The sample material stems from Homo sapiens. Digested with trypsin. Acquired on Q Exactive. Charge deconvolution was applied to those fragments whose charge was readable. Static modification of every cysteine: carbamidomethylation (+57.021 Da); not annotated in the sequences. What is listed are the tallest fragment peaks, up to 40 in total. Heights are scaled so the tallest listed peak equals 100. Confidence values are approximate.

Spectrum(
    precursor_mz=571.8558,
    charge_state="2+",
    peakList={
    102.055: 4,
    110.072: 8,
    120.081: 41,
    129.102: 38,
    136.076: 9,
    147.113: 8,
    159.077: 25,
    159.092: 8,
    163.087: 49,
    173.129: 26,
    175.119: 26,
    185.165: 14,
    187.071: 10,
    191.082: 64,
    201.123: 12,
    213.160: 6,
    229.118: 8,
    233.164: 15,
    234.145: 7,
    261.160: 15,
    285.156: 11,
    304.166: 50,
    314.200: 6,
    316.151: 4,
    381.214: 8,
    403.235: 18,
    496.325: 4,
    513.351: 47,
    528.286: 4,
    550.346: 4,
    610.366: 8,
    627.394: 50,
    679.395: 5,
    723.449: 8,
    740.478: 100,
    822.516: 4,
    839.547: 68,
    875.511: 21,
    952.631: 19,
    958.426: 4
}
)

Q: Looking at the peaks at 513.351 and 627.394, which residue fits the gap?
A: The observed gap, 114.043, agrees with the residue mass of asparagine (N), 114.043.

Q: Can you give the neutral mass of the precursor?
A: Taking the proton mass 1.00728 off the m/z and then multiplying by 2 gives 1141.697 Da.

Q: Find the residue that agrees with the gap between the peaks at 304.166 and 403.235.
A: The gap amounts to 99.069; the matching residue is valine (V) at residue mass 99.068.

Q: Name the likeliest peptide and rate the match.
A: (+43.01)-FLVLNPIKR
Est. probability: 90%

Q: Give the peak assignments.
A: 175.12 y1 +R | 513.35 y4 +PIK | 627.39 y5 +N | 314.20 y5^2+ | 740.48 y6 +L | 839.55 y7 +V | 952.63 y8 +L | 191.08 b1 +(+43.01)-F | 304.17 b2 +L | 403.24 b3 +V | 496.33 y4-NH3 | 610.37 y5-NH3 | 723.45 y6-NH3 | 822.52 y7-NH3 | 163.09 a1 | 185.17 int LV-CO | 213.16 int LV | 120.08 Imm-F

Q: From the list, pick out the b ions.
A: b1, b2 and b3.

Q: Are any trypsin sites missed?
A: 1 skipped, after K8.

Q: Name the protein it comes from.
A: MAP/microtubule affinity-regulating kinase 3 (MARK3, P27448), residues 287 to 295.